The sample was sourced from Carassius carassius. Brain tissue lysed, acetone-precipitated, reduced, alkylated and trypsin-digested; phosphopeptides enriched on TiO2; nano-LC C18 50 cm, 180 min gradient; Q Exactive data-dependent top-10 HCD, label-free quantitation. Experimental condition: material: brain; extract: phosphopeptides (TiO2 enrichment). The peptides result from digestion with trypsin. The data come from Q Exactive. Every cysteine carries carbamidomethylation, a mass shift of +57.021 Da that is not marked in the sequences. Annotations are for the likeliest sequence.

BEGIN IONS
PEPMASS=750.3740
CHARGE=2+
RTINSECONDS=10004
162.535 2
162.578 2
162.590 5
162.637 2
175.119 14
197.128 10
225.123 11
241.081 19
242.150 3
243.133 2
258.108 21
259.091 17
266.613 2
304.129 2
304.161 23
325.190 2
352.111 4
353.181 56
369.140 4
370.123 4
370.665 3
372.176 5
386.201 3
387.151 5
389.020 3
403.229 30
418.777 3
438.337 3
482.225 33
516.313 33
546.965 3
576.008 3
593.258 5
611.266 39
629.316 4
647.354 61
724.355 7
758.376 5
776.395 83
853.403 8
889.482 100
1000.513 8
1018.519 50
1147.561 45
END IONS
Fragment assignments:
175.119	y1
304.161	y2
403.229	y3
516.313	y4
647.354	y5
776.395	y6
889.482	y7
1018.519	y8
1147.561	y9
225.123	b2
353.181	b3
482.225	b4
611.266	b5
724.355	b6
386.201	y3-NH3
1000.513	y8-H2O
629.316	y10-H2O(2+)
593.258	b5-H2O
197.128	a2
325.190	a3
241.081	internal-EE-H2O
242.150	internal-LQ
243.133	internal-EL
258.108	internal-QE
259.091	internal-EE
369.140	internal-QEE-H2O
372.176	internal-EEL
387.151	internal-QEE
Assignment: (pyro)-QLQEELEMLVER
Estimated confidence: 0.99
Modified residues: cyclisation to pyroglutamate on the N-terminus
Formula: C64H106N16O23S
Intensity explained: 93%
Backbone bonds with an ion: 10 of 11
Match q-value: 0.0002
Observed mass: 1498.733 Da
Order not fixed by the main ion series: Q1-L2